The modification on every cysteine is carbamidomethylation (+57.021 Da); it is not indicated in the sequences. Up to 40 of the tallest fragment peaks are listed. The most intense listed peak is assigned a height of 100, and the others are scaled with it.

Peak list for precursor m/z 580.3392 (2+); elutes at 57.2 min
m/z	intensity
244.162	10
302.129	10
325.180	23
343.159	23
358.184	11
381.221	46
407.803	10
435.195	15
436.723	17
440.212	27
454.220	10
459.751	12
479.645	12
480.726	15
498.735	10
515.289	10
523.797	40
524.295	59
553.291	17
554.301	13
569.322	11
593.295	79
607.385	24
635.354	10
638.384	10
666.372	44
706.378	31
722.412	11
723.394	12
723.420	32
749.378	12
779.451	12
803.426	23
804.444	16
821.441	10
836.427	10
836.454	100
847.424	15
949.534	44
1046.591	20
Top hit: IPINDIIHPK
Probability: 0.99
Modifications: none
Molecular formula: C54H90N14O14
Calculated mass: 1158.6761 Da
Precursor error: -10.6 ppm
Share of listed intensity explained: 50%
Bond coverage: 8 of 9
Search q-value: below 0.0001
Neutral mass: 1158.664 Da
Order not fixed by the main ion series: P9-K10
Fragment matches:
244.162	10	y2
302.129	10	?
325.180	23	int(PIN)
343.159	23	int(IND)
358.184	11	?
381.221	46	y3
407.803	10	?
435.195	15	?
436.723	17	?
440.212	27	int(PIND)
454.220	10	?
459.751	12	?
479.645	12	?
480.726	15	?
498.735	10	?
515.289	10	y9-NH3^2+
523.797	40	y9^2+
524.295	59	?
553.291	17	b5
554.301	13	?
569.322	11	?
593.295	79	?
607.385	24	y5
635.354	10	?
638.384	10	a6
666.372	44	b6
706.378	31	?
722.412	11	y6
723.394	12	?
723.420	32	?
749.378	12	?
779.451	12	b7
803.426	23	?
804.444	16	?
821.441	10	?
836.427	10	?
836.454	100	y7
847.424	15	?
949.534	44	y8
1046.591	20	y9

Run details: Experimental condition: organism: Macaca fascicularis; material: sperm. For digestion, trypsin was used. Instrument | timsTOF Pro.